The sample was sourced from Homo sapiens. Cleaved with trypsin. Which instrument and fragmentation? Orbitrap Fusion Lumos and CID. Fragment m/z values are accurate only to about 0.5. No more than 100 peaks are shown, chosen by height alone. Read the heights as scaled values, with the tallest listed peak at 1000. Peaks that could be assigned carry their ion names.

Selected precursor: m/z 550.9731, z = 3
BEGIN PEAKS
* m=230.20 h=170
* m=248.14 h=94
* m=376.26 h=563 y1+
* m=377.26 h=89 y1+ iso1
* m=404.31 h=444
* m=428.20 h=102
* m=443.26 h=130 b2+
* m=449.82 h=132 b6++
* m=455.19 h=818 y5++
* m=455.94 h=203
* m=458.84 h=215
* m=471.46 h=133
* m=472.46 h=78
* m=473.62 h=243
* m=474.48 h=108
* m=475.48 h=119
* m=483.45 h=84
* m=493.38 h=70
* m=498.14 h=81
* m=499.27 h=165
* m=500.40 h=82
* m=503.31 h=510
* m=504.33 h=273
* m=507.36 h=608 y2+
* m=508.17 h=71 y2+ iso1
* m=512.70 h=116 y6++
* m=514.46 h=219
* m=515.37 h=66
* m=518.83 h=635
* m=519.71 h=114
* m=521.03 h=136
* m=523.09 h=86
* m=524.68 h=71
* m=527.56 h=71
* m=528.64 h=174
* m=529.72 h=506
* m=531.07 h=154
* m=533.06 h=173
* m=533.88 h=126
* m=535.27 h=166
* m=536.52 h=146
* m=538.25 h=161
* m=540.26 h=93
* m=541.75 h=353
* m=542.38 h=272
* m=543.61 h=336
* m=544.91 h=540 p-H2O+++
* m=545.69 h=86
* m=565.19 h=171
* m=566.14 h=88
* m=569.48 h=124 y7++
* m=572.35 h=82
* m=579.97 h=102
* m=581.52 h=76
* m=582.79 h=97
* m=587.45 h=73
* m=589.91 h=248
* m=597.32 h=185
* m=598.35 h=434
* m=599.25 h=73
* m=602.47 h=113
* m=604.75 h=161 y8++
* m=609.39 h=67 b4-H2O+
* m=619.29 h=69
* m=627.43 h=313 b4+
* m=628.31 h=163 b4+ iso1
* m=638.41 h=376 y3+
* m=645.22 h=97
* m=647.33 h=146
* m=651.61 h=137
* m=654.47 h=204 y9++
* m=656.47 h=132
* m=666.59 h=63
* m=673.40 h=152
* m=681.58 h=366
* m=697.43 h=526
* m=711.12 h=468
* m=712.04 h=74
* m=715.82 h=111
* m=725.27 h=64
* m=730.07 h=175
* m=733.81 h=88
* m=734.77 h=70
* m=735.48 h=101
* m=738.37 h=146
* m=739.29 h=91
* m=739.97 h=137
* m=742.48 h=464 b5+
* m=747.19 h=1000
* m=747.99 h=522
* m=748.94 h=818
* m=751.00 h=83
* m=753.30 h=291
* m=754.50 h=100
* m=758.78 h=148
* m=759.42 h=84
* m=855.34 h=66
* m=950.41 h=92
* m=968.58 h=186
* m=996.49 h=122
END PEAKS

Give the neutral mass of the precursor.
The m/z less the proton mass (1.00728), all multiplied by 3, is 1649.897 Da.

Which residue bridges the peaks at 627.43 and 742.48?
Gap of 115.05 observed, consistent with residue mass 115.03 for aspartate (D).

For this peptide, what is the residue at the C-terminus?
The residue is lysine (K).

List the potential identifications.
[+229.1629]-NVALDRDMMK[+229.1629] [almost certain]

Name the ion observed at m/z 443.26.
m/z 443.26 is labelled b2+, which refers to the first 2 residues (NV), charge 1+.

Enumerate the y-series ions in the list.
y1, y2, y3, y5, y6, y7, y8 and y9.

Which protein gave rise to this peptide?
Nuclear cap-binding protein subunit 3 (NCBP3, Q53F19), residues 108 to 117.

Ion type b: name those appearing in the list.
b2, b4, b5 and b6.